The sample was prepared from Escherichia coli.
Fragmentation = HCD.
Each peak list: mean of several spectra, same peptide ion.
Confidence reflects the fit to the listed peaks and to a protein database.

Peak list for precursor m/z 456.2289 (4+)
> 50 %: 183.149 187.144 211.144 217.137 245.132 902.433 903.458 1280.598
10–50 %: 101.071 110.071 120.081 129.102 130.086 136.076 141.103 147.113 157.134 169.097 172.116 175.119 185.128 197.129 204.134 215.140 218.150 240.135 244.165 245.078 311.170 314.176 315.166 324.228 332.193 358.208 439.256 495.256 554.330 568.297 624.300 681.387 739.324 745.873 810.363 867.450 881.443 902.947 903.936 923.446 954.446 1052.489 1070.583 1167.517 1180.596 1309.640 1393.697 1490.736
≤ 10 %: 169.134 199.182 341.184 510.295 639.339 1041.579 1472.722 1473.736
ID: M(+15.99)IAPILDEIADEYQGK
ID confidence: likely, 75%
Other possibilities: MIAP(+15.99)ILDEIADEYQGK, unlikely, 20%
Organism: Escherichia coli
Marked peaks under the best match:
  101.071 immonium Q
  129.102 y1-H2O
  130.086 y1-NH3
  136.076 immonium Y
  147.113 y1
  197.129 b2-CH4SO
  204.134 y2
  314.176 int(EIA)
  315.166 y3-NH3
  324.228 int(PIL)
  332.193 y3
  439.256 int(PILD)
  495.256 y4
  568.297 int(PILDE)
  624.300 y5
  681.387 int(PILDEI)
  739.324 y6
  745.873 y13^2+
  810.363 y7
  881.443 b8-H2O
  923.446 y8
  1052.489 y9
  1167.517 y10
  1180.596 b11-H2O
  1280.598 y11
  1309.640 b12-H2O
  1393.697 y12